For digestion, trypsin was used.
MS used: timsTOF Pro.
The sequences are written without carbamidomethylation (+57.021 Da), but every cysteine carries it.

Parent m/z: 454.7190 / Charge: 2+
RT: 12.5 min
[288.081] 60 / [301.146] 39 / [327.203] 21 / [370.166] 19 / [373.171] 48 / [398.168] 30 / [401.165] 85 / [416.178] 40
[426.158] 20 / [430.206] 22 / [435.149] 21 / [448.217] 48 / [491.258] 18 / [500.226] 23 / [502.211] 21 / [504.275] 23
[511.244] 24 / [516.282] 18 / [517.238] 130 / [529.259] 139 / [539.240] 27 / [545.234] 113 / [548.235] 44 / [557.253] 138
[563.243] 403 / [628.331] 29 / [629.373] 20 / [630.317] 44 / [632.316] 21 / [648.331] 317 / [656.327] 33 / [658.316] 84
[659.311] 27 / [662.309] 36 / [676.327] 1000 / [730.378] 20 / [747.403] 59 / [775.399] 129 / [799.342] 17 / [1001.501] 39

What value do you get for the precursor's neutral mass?
907.423 Da, from (m/z − 1.00728) × 2.

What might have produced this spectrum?
FKGDDIVD [probable, 90%]

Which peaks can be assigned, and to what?
internal-GDD (288.081), internal-GDDI (401.165), internal-KGDD (416.178), b4-H2O (430.206), b4 (448.217), b5-H2O (545.234), b5 (563.243), a6 (648.331), b6-H2O (658.316), b6-NH3 (659.311), b6 (676.327), a7 (747.403), b7 (775.399)

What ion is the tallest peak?
m/z 676.327 is due to b6, that is, the first 6 residues (FKGDDI), charge 1+.